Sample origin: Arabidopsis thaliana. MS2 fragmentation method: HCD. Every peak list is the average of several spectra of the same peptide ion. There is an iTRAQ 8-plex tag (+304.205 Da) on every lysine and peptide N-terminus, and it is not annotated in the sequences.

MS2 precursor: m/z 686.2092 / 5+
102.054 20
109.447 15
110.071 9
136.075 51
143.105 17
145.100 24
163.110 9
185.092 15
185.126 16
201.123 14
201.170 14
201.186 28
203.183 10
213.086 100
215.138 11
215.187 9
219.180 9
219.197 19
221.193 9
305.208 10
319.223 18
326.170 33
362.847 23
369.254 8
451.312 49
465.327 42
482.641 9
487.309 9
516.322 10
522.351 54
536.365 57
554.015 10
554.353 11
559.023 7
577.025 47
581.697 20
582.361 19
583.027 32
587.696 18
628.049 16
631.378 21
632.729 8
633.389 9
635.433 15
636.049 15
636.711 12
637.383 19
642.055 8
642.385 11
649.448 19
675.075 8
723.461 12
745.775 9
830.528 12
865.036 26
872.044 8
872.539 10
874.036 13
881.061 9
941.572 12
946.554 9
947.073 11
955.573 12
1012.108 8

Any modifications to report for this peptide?
No, none to report.

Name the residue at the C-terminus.
Residue: lysine (K).

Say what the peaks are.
{"y1": 451.312, "y2": 522.351, "y3": 635.433, "b1^2": 369.254, "b4^2": 723.461, "b4^3": 482.641, "b5^3": 516.322, "b6^2": 830.528, "b6^3": 554.015, "b7^2": 874.036, "b7^3": 583.027, "b8^2": 955.573, "b8^3": 637.383, "b9^2": 1012.108, "b9^3": 675.075, "b11^3": 745.775, "b7-H2O^2": 865.036, "b8-H2O^2": 946.554, "internal-LPD": 326.170, "imm. E": 102.054, "imm. Y": 136.075, "whole tag": 305.208, "b6^3 M+1": 554.353}

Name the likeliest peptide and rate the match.
KKFETLSYLPDLTDVELAK, probability 0.99

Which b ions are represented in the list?
b1, b4, b5, b6, b7, b8, b9 and b11.

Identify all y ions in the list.
y1, y2 and y3.

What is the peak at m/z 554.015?
For m/z 554.015, the assignment is b6^3: the first 6 residues (KKFETL), charge 3+.

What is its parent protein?
Ribulose bisphosphate carboxylase small subunit 1B, chloroplastic (RBCS-1B, P10796), residues 65 to 83.